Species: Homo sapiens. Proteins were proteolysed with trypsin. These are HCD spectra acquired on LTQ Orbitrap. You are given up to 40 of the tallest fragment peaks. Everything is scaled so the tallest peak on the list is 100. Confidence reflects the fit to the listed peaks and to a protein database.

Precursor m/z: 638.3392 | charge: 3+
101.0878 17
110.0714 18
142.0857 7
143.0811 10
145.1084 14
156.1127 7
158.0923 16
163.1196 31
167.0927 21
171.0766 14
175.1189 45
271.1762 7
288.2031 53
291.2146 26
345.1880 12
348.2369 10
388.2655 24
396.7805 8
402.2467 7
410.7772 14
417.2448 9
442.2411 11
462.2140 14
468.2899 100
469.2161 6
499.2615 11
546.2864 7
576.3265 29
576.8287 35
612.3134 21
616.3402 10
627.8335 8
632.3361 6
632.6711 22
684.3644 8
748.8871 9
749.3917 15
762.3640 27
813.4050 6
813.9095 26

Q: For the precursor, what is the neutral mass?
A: M = (m/z − 1.00728) × 3 = 1911.996 Da.

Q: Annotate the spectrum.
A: 175.1189 (y1) | 288.2031 (y2) | 417.2448 (y3) | 546.2864 (y4) | 762.3640 (y6) | 410.7772 (b3^2) | 468.2899 (b4^2) | 576.3265 (b6^2) | 684.3644 (b8^2) | 748.8871 (b9^2) | 813.4050 (b10^2) | 158.0923 (y1-NH3) | 271.1762 (y2-NH3) | 632.3361 (prec-H2O^3) | 145.1084 (cleaved tag) | 576.8287 (b6^2 iso1) | 749.3917 (b9^2 iso1)

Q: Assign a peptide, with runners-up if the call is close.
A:
* [iTRAQ4plex]-K[iTRAQ4plex]MK[iTRAQ4plex]DTDSEEEIR	confident, 99%